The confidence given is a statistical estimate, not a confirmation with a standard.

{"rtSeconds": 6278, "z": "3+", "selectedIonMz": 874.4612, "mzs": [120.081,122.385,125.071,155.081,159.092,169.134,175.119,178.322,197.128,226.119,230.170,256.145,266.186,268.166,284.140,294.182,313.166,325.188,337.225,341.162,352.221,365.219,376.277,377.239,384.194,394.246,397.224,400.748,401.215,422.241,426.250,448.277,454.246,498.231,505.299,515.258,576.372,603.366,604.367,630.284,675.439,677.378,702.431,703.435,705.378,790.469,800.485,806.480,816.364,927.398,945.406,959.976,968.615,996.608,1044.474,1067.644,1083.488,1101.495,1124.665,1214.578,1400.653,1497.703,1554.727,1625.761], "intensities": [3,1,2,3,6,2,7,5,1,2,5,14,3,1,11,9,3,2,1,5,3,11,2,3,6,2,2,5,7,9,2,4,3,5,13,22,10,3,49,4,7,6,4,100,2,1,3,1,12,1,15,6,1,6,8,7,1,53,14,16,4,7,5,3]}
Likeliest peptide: [+229.1629]-FAGVVPPVAGPWLGVEWDNPER, 99%
PTMs: a TMT 6/10/11-plex tag on the N-terminus
Mass error: -0.9 ppm
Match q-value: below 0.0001
Protein: Tubulin-specific chaperone E (TBCE, Q15813)
Residues: 25-46
Observed mass: 2620.362 Da
Order taken from the database: P7-V8, P20-E21
Ion assignments:
b5: 703.435
y9: 1101.495
b4: 604.367
y4: 515.258
y10: 1214.578
y7: 945.406
internal PW-CO: 256.145
b10: 1124.665
b3: 505.299
y6: 816.364
internal PW: 284.140
internal PPVA: 365.219
a4: 576.372
internal PPVAG: 422.241
internal VPP: 294.182
y8: 1044.474
y12: 1497.703
b9: 1067.644
y1: 175.119
a5: 675.439
y3: 401.215
b8: 996.608
y17(2+): 959.976
imm. W: 159.092
internal GPW: 341.162
tag ion: 230.170
y13: 1554.727
y4-NH3: 498.231
y5: 630.284
b2: 448.277
y11: 1400.653
y14: 1625.761
imm. F: 120.081
internal GP: 155.081
b6: 800.485
internal GPWL: 454.246
b1: 377.239
internal PWL: 397.224
internal VP-CO: 169.134
internal PVAG: 325.188
internal AGP: 226.119
a8: 968.615
y7-H2O: 927.398
y9-H2O: 1083.488
internal VP: 197.128
internal PVA: 268.166

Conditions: The sample derives from Homo sapiens. Experimental condition: material: cultured cells. Proteins were proteolysed with trypsin. Precursors were fragmented using HCD; instrument: Orbitrap Fusion Lumos.